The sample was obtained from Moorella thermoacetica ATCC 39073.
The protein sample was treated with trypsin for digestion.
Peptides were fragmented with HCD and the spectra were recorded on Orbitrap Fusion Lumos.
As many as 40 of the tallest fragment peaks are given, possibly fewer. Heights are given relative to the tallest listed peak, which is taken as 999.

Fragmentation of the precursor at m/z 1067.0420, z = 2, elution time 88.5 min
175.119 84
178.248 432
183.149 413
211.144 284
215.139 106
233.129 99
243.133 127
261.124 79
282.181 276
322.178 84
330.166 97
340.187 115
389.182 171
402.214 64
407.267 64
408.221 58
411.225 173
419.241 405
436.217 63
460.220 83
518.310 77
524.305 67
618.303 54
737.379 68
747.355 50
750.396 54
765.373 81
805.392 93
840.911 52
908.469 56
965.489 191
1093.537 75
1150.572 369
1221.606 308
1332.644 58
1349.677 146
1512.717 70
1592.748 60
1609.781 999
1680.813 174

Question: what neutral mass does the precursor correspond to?
2132.069 Da; that is (m/z − 1.00728) times 2.

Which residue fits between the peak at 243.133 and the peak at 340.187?
The difference is 97.054, which corresponds to proline (P), residue mass 97.053.

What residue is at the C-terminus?
Arginine, R.

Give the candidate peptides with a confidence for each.
ELPIAPYQAGQGGTTMVPFR (confidence 0.99)

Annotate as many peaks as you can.
175.119 = y1; 183.149 = internal LP-CO; 211.144 = internal LP; 215.139 = a2; 233.129 = internal PY-CO; 243.133 = b2; 261.124 = internal PY; 282.181 = internal PIA; 322.178 = b3-H2O; 340.187 = b3; 389.182 = internal PYQ; 402.214 = y3-NH3; 419.241 = y3; 460.220 = internal APYQ; 518.310 = y4; 524.305 = b5; 750.396 = y6; 805.392 = y15^2; 840.911 = y16^2; 908.469 = y8; 965.489 = y9; 1093.537 = y10; 1150.572 = y11; 1221.606 = y12; 1332.644 = y13-NH3; 1349.677 = y13; 1512.717 = y14; 1592.748 = y15-NH3; 1609.781 = y15; 1680.813 = y16

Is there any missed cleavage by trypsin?
No.

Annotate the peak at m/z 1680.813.
The ion at m/z 1680.813 is y16, corresponding to the last 16 residues (APYQAGQGGTTMVPFR), charge 1+.

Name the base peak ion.
m/z 1609.781 is due to y15, that is, the last 15 residues (PYQAGQGGTTMVPFR), charge 1+.